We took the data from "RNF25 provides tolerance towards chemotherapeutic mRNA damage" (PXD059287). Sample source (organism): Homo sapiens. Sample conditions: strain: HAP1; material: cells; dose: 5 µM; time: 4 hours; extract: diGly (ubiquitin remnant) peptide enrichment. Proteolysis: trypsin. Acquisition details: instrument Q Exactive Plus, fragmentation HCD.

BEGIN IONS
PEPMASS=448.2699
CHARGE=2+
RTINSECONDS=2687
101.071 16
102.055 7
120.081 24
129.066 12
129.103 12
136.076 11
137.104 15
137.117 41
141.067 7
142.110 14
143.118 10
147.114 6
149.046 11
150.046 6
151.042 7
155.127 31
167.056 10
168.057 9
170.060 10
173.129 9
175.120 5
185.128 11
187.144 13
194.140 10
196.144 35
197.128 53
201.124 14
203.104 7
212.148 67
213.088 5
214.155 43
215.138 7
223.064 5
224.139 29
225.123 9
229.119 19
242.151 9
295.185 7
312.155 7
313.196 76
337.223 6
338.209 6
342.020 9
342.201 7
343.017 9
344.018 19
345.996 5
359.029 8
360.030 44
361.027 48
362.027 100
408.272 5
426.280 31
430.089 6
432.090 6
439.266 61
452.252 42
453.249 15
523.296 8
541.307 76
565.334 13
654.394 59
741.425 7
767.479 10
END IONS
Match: QLIDITGK[Label:13C(6)15N(2)]
How sure: 0.99
Other candidates: -
Mods: a heavy SILAC label on K8 | Calculated monoisotopic mass: 894.5266 Da | Mass error: -1.5 ppm | Explained intensity: 60% | Bond coverage: 7 of 7 | Protein match: Ubiquitin-associated protein 2-like (UBAP2L, Q14157) | Residues: 56-63 | Protein's organism: Homo sapiens | Measured neutral mass: 894.525 Da
Explained peaks: 155.127 (y1+), 212.148 (y2+), 313.196 (y3+), 426.280 (y4+), 541.307 (y5+), 654.394 (y6+), 767.479 (y7+), 242.151 (b2+), 741.425 (b7+), 137.117 (y1-H2O+), 194.140 (y2-H2O+), 295.185 (y3-H2O+), 408.272 (y4-H2O+), 523.296 (y5-H2O+), 224.139 (b2-H2O+), 225.123 (b2-NH3+), 337.223 (b3-H2O+), 338.209 (b3-NH3+), 452.252 (b4-H2O+), 565.334 (b5-H2O+), 101.071 (a1+), 214.155 (a2+), 439.266 (prec-H2O++), 187.144 (int. IT-CO), 197.128 (int. IT-H2O), 201.124 (int. ID-CO), 215.138 (int. IT), 229.119 (int. ID), 342.201 (int. LID)